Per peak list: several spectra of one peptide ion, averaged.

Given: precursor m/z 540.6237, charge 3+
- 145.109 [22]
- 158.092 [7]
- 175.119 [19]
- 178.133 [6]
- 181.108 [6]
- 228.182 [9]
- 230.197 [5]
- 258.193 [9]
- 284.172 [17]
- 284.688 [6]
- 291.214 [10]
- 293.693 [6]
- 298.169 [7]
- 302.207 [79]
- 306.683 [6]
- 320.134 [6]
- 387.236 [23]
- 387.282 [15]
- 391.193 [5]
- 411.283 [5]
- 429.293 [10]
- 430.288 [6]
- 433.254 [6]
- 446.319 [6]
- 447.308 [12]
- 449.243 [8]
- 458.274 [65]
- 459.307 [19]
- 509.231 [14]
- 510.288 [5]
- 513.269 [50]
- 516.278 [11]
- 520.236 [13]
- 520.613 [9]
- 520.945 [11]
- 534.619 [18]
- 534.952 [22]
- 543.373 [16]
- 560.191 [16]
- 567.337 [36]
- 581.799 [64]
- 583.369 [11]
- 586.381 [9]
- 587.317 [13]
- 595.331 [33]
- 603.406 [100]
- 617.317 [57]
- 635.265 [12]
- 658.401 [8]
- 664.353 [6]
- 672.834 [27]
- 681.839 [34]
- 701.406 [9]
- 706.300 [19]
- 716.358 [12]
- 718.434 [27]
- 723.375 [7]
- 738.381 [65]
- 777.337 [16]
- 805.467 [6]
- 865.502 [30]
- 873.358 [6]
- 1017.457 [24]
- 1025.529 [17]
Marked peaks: y(1) +R = 175.119, y(4) +GVK[iTRAQ4plex] = 603.406, y(4)++ = 302.207, y(5) +D = 718.434, y(6) +F = 865.502, y(6)++ = 433.254, y(7) +C[Carbamidomethyl] = 1025.529, y(7)++ = 513.269, y(8)++ +H = 581.799, y(9)++ +A = 617.317, y(10)++ +E = 681.839, b(1) +[iTRAQ4plex]-L = 258.193, b(2) +E = 387.236, b(3) +A = 458.274, b(4) +H = 595.331, b(4)++ = 298.169, b(7) +C[Carbamidomethyl]FD = 1017.457, b(7)++ = 509.231, b(10)++ +GVK[iTRAQ4plex] = 723.375, y(1)-NH3 = 158.092, y(4)-NH3 = 586.381, y(4)-NH3++ = 293.693, y(5)-NH3 = 701.406, y(10)-H2O++ = 672.834, a(1) = 230.197, a(4) = 567.337, precursor-H2O+++ = 534.619, precursor-NH3+++ = 534.952, internal GVK[iTRAQ4plex] = 429.293, internal HC[Carbamidomethyl]FD = 560.191, cleaved tag = 145.109
Match: [iTRAQ4plex]-LEAHC[Carbamidomethyl]FDGVK[iTRAQ4plex]R (99%)
Chemical formula: C65[13C]6H114N20[15N]2O19S
Intensity explained: 69%
Residues the ladder does not order: G8-K10

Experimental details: Organism of origin: Plasmodium falciparum. How were the ions fragmented? By HCD.